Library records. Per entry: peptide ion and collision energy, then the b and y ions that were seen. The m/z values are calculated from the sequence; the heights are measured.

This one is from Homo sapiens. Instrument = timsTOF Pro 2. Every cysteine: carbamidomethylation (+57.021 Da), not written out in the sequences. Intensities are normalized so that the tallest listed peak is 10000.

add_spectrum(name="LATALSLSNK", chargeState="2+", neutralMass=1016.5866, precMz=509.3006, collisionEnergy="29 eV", moz=np.array([261.156,286.176,348.188,357.213,461.272,548.304,661.388,732.425,757.445,833.473,904.510]), rel=np.array([6050,2258,3628,7822,4517,8789,10000,6611,2742,7744,5083]), ann=["y2","b3","y3","b4","y4","y5","y6","y7","b8","y8","y9"])

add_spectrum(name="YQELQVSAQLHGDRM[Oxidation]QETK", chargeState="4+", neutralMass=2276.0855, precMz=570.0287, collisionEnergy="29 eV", moz=np.array([248.160,292.129,421.172,490.727,534.256,559.256,615.798,662.314,679.828,715.346,758.862,808.396,808.398,848.415,872.426,928.968,980.447]), rel=np.array([4485,3530,4412,6323,4780,5146,3162,4707,5957,9780,10000,7939,3823,2059,5439,5664,2279]), ann=["y2","b2","b3","y8(2+)","b4","y9(2+)","y10(2+)","b5","y11(2+)","y12(2+)","y13(2+)","y14(2+)","y6","b7","y15(2+)","y16(2+)","y8"])

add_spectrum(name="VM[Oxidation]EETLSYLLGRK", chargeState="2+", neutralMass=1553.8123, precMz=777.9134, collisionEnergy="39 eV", moz=np.array([360.235,376.154,505.196,586.404,606.244,749.467,836.499,949.583,969.423,1050.631,1082.507,1179.673,1195.592,1308.716]), rel=np.array([5400,10000,7002,3501,7700,9302,4600,4399,4399,1801,2300,4399,2200,5200]), ann=["y3","b3","b4","y5","b5","y6","y7","y8","b8","y9","b9","y10","b10","y11"])

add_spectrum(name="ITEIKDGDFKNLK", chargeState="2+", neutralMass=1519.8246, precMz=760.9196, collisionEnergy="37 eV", moz=np.array([260.197,344.182,374.240,457.266,585.361,649.403,700.388,757.409,821.452,872.436,936.479,1019.504,1064.573,1147.599,1177.658,1306.700]), rel=np.array([3115,6475,3689,2213,4016,5000,4426,1721,5166,6724,10000,3362,5000,2458,7378,4343]), ann=["y2","b3","y3","b4","b5","y5","b6","b7","y7","b8","y8","b9","y9","b10","y10","y11"])

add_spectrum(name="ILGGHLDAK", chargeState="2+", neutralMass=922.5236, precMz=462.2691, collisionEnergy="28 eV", moz=np.array([218.150,333.177,446.261,478.277,583.320,591.361,640.341,697.363,706.388,810.447]), rel=np.array([1979,2744,2466,2396,3057,417,3784,10000,2639,6978]), ann=["y2","y3","y4","b5","y5","b6","y6","y7","b7","y8"])

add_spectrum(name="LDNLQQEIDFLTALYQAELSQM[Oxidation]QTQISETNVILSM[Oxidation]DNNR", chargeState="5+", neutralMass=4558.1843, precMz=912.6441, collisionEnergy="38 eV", moz=np.array([343.161,518.232,584.304,665.267,712.362,752.299,841.405,865.383,925.949,978.467,1063.496,1069.516,1077.536,1171.042,1216.584,1329.668]), rel=np.array([8760,2249,4651,8218,10000,2094,2559,853,3877,7441,4263,775,4729,1783,3179,775]), ann=["b3","y4","b5","y5","b6","y6","b7","y7","y16(2+)","y8","y18(2+)","b9","y9","y20(2+)","b10","b11"])

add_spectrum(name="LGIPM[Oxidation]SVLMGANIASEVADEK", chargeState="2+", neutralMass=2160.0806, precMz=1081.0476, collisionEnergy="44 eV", moz=np.array([391.182,462.219,528.285,777.362,827.470,848.400,958.510,961.484,1075.527,1146.564,1200.612,1203.585]), rel=np.array([7822,10000,3333,7437,7822,1538,6538,7178,6284,7310,1410,5000]), ann=["y3","y4","b5","y7","b8","y8","b9","y9","y10","y11","b12","y12"])

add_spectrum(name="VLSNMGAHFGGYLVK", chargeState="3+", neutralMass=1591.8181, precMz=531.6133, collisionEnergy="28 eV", moz=np.array([213.160,300.192,359.265,460.753,507.745,524.782,545.275,579.350,590.303,636.372,647.324,674.329,690.840,747.382,783.440,920.499,991.536,1048.557,1071.504,1179.598,1234.567,1347.651]), rel=np.array([3643,679,5928,6294,3643,4814,4011,3704,4753,4382,4875,4260,10000,6792,4507,4692,3704,5371,4814,1296,2593,1729]), ann=["b2","b3","y3","y8(2+)","b10(2+)","y10(2+)","b5","y5","y11(2+)","y6","y12(2+)","b13(2+)","y13(2+)","y14(2+)","y7","y8","y9","y10","b11","y11","b12","b13"])

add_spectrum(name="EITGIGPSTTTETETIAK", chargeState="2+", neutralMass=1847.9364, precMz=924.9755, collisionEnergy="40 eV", moz=np.array([243.134,344.182,401.203,432.282,514.287,561.324,571.309,662.372,668.361,755.393,791.415,856.441,892.462,993.510,1058.536,1094.558,1187.579,1278.642,1335.664,1417.669,1448.748,1505.769,1631.801]), rel=np.array([6138,4556,5645,4951,10000,3862,5742,990,4258,6338,3762,3862,2377,4060,4851,1089,3564,5347,6040,4355,990,1188,1089]), ann=["b2","b3","b4","y4","b5","y5","b6","y6","b7","b8","y7","b9","y8","y9","b11","y10","b12","y12","y13","b14","y14","y15","b16"])

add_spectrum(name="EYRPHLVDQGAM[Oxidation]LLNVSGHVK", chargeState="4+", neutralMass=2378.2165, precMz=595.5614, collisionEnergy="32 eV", moz=np.array([383.240,398.709,505.756,527.294,598.296,633.815,683.326,740.405,763.875,796.410,853.489,1010.505,1266.623]), rel=np.array([7310,6616,8306,5308,7310,10000,5078,4922,1615,4846,3308,1000,1000]), ann=["y3","b6(2+)","b8(2+)","y5","b10(2+)","b11(2+)","b5","y7","b13(2+)","b6","y8","b8","b11"])